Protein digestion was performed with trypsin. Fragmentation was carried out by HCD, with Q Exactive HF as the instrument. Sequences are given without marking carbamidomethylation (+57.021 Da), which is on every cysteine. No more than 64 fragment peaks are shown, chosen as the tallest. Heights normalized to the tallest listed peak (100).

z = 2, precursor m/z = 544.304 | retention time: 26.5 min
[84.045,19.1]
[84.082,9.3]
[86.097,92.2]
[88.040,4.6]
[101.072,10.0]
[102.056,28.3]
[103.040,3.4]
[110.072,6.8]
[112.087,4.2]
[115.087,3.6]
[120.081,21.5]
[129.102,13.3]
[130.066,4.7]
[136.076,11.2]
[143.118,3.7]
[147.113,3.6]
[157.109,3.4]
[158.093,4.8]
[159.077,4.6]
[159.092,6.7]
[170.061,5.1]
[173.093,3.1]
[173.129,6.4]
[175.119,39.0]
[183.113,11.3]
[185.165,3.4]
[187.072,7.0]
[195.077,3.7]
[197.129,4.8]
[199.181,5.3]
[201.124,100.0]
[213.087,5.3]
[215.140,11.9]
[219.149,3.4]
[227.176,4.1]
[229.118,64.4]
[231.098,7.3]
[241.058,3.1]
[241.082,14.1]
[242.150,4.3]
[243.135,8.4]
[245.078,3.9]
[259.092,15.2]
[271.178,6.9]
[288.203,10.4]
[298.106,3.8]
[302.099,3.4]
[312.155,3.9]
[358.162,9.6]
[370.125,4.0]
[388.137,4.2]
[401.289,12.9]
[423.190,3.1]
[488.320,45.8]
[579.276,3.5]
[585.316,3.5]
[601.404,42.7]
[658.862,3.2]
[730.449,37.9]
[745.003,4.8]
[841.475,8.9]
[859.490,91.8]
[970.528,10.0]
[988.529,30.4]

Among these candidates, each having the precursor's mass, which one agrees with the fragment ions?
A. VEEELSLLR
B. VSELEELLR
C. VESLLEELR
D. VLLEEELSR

Candidate A. Match counts for b and y ions: 10 for A, 4 for B, 5 for C and 2 for D.

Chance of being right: 99%
Peak identities: E-H2O immonium at 84.05, L/I immonium at 86.10, E immonium at 102.06, R-NH3 immonium at 112.09, y1-H2O at 157.11, y1-NH3 at 158.09, y1 at 175.12, int LL-CO at 199.18, a2 at 201.12, int EL-CO at 215.14, int LL at 227.18, b2 at 229.12, int EE-CO at 231.10, int EE-H2O at 241.08, int EL at 243.14, int EE at 259.09, y2-NH3 at 271.18, y2 at 288.20, b3 at 358.16, int EEE-H2O at 370.13, int EEE at 388.14, y3 at 401.29, y4 at 488.32, y5 at 601.40, y6 at 730.45, y7-H2O at 841.48, y7 at 859.49, y8-H2O at 970.53, y8 at 988.53